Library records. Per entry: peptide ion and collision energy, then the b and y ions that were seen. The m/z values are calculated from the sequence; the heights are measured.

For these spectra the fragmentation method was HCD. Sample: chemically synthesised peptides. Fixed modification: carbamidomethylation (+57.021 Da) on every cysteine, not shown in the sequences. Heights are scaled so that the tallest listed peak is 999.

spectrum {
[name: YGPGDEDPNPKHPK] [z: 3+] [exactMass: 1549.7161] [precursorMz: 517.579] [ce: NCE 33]
#mass/charge, Abundance, ion
147.113, 160, y1
221.092, 98, b2
244.166, 246, y2
303.690, 30, y5²⁺
381.224, 68, y3
409.238, 999, y7²⁺
466.751, 41, y8²⁺
531.272, 48, y9²⁺
588.786, 52, y10²⁺
606.372, 248, y5
617.297, 312, y11²⁺
665.823, 332, y12²⁺
694.334, 393, y13²⁺
734.263, 56, b7
817.468, 140, y7
}

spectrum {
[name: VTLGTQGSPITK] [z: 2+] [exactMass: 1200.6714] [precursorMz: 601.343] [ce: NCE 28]
#mass/charge, Abundance, ion
147.113, 57, y1
201.123, 356, b2
248.160, 142, y2
314.207, 11, b3
361.245, 9, y3
365.708, 27, y7²⁺
371.229, 56, b4
416.232, 87, y8²⁺
444.743, 24, y9²⁺
458.297, 262, y4
472.277, 28, b5
501.285, 336, y10²⁺
545.329, 78, y5
551.809, 140, y11²⁺
600.335, 34, b6
602.351, 500, y6
657.357, 8, b7
730.409, 290, y7
744.389, 19, b8
831.457, 271, y8
841.441, 5, b9
888.479, 999, y9
954.525, 11, b10
1001.563, 536, y10
1102.610, 86, y11
}

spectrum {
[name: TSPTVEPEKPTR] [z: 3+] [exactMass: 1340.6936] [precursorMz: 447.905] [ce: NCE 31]
#mass/charge, Abundance, ion
175.119, 96, y1
187.113, 49, y3²⁺
189.087, 342, b2
251.161, 48, y4²⁺
364.208, 440, y6²⁺
373.219, 411, y3
428.730, 79, y7²⁺
478.264, 223, y8²⁺
501.314, 201, y4
528.788, 567, y9²⁺
533.774, 129, b10²⁺
577.314, 999, y10²⁺
620.830, 38, y11²⁺
630.357, 44, y5
727.410, 560, y6
856.452, 192, y7
955.521, 113, y8
1056.568, 55, y9
}

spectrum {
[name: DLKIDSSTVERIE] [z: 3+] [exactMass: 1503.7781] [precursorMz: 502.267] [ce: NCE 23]
#mass/charge, Abundance, ion
148.060, 291, y1
229.118, 85, b2
261.145, 43, y2
323.182, 284, y5²⁺
336.682, 21, b6²⁺
357.213, 22, b3
373.706, 176, y6²⁺
417.246, 121, y3
430.722, 16, b8²⁺
470.297, 24, b4
480.256, 22, b9²⁺
546.288, 999, y4
585.324, 62, b5
622.828, 101, b11²⁺
638.841, 77, y11²⁺
645.357, 592, y5
672.356, 106, b6
679.370, 85, b12²⁺
746.404, 190, y6
759.388, 122, b7
860.436, 190, b8
}

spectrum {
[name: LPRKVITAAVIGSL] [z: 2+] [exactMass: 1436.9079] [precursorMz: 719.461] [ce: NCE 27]
#mass/charge, Abundance, ion
132.102, 33, y1
211.144, 6, b2
219.134, 113, y2
276.155, 71, y3
367.245, 12, b3
389.239, 172, y4
404.774, 6, b7²⁺
440.292, 24, b8²⁺
475.811, 270, b9²⁺
488.308, 41, y5
495.340, 10, b4
525.345, 999, b10²⁺
581.887, 581, b11²⁺
594.409, 38, b5
610.398, 203, b12²⁺
614.393, 3, y12²⁺
630.382, 7, y7
653.914, 232, b13²⁺
662.919, 29, y13²⁺
707.493, 75, b6
731.430, 11, y8
808.540, 28, b7
879.577, 45, b8
950.615, 93, b9
1049.683, 276, b10
1162.767, 65, b11
1219.788, 36, b12
}

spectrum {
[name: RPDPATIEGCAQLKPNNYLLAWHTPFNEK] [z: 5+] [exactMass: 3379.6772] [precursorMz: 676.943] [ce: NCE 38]
#mass/charge, Abundance, ion
147.113, 203, y1
254.161, 145, b2
276.155, 62, y2
319.666, 35, b6²⁺
369.188, 999, b3
390.198, 154, y3
436.717, 60, y7²⁺
440.730, 25, b8²⁺
466.241, 175, b4
537.267, 478, y4
537.278, 478, b5
565.275, 72, y9²⁺
621.817, 23, y10²⁺
634.320, 633, y5
638.326, 718, b6
678.359, 140, y11²⁺
735.367, 272, y6
751.410, 237, b7
872.426, 162, y7
880.452, 68, b8
922.460, 52, y15²⁺
937.474, 53, b9
986.507, 39, y16²⁺
1058.505, 96, y8
1097.504, 35, b10
1129.542, 122, y9
1242.627, 62, y10
}

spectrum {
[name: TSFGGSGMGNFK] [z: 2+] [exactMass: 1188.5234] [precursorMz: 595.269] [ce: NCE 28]
#mass/charge, Abundance, ion
147.113, 199, y1
189.087, 232, b2
294.181, 55, y2
393.177, 24, b4
465.246, 94, y4
501.229, 136, y10²⁺
653.308, 187, y6
740.340, 163, y7
797.361, 365, y8
854.383, 999, y9
1001.451, 498, y10
1088.483, 54, y11
}

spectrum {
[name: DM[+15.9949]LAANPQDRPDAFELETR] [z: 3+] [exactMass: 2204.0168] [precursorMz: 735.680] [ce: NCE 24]
#mass/charge, Abundance, ion
175.119, 11, y1
263.070, 755, b2
276.167, 51, y2
376.154, 375, b3
397.706, 5, y6²⁺
447.191, 223, b4
518.228, 92, b5
518.293, 18, y4
539.264, 9, y9²⁺
564.759, 7, b10²⁺
617.315, 83, y10²⁺
632.271, 52, b6
647.336, 10, y5
674.828, 29, y11²⁺
706.317, 6, b13²⁺
729.324, 4, b7
738.857, 24, y12²⁺
787.384, 681, y13²⁺
794.404, 10, y6
844.405, 502, y14²⁺
865.441, 32, y7
879.924, 999, y15²⁺
915.442, 998, y16²⁺
965.436, 10, b17²⁺
971.984, 842, y17²⁺
980.468, 4, y8
1077.521, 13, y9
1233.622, 6, y10
}

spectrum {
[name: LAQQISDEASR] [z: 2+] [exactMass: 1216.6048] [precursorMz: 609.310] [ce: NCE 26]
#mass/charge, Abundance, ion
175.119, 25, y1
185.128, 142, b2
262.151, 59, y2
313.187, 216, b3
332.648, 4, y6²⁺
333.188, 74, y3
389.190, 26, y7²⁺
441.246, 261, b4
453.220, 23, y8²⁺
462.231, 100, y4
517.249, 376, y9²⁺
552.768, 100, y10²⁺
554.330, 178, b5
577.258, 157, y5
641.362, 18, b6
664.290, 999, y6
756.389, 8, b7
777.374, 514, y7
885.431, 7, b8
905.432, 464, y8
956.468, 7, b9
1033.491, 109, y9
1043.500, 4, b10
1104.528, 49, y10
}

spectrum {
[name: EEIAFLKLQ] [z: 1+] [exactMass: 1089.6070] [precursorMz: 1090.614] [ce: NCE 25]
#mass/charge, Abundance, ion
388.255, 357, y3
443.214, 134, b4
501.340, 193, y4
590.282, 315, b5
648.408, 121, y5
703.366, 373, b6
719.445, 84, y6
831.461, 164, b7
832.529, 48, y7
944.545, 999, b8
}

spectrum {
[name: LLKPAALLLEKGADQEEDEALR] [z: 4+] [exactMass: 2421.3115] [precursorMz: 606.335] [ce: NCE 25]
#mass/charge, Abundance, ion
175.119, 177, y1
227.175, 131, b2
244.645, 17, y4²⁺
288.203, 144, y2
297.702, 24, b6²⁺
302.158, 61, y5²⁺
354.244, 143, b7²⁺
355.270, 41, b3
359.240, 309, y3
366.680, 38, y6²⁺
410.786, 310, b8²⁺
431.201, 51, y7²⁺
467.328, 124, b9²⁺
488.283, 305, y4
495.230, 24, y8²⁺
497.230, 28, y13³⁺
521.315, 25, b15³⁺
523.360, 22, b5
531.850, 39, b10²⁺
564.329, 71, b16³⁺
594.397, 355, b6
595.897, 31, b11²⁺
603.310, 999, y5
659.926, 125, b13²⁺
680.821, 52, y12²⁺
707.481, 688, b7
717.440, 305, b14²⁺
732.352, 604, y6
732.722, 55, y20³⁺
745.342, 227, y13²⁺
781.469, 452, b15²⁺
801.884, 456, y14²⁺
820.565, 268, b8
845.991, 306, b16²⁺
858.426, 168, y15²⁺
861.395, 209, y7
933.650, 29, b9
1062.692, 29, b10
}

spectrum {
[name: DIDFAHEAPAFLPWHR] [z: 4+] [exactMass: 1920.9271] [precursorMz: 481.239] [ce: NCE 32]
#mass/charge, Abundance, ion
175.119, 128, y1
229.118, 100, b2
298.159, 380, y4²⁺
312.178, 91, y2
354.701, 28, y5²⁺
498.257, 172, y3
498.725, 16, b9²⁺
595.310, 999, y4
708.394, 68, y5
828.352, 31, b7
855.462, 48, y6
899.389, 45, b8
926.500, 18, y7
1067.479, 65, b10
}

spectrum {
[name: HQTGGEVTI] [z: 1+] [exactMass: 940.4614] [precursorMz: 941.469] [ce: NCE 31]
#mass/charge, Abundance, ion
266.125, 999, b2
367.172, 203, b3
481.215, 118, b5
610.258, 579, b6
676.351, 87, y7
709.326, 487, b7
810.374, 141, b8
}

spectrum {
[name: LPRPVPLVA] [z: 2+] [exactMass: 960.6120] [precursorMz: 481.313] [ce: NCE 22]
#mass/charge, Abundance, ion
189.123, 302, y2
211.144, 21, b2
282.187, 4, b5²⁺
302.207, 5, y3
330.713, 138, b6²⁺
367.245, 11, b3
387.255, 224, b7²⁺
399.260, 110, y4
424.771, 8, y8²⁺
436.789, 458, b8²⁺
563.366, 199, b5
595.381, 11, y6
660.419, 16, b6
751.482, 4, y7
773.503, 999, b7
848.535, 9, y8
872.572, 24, b8
}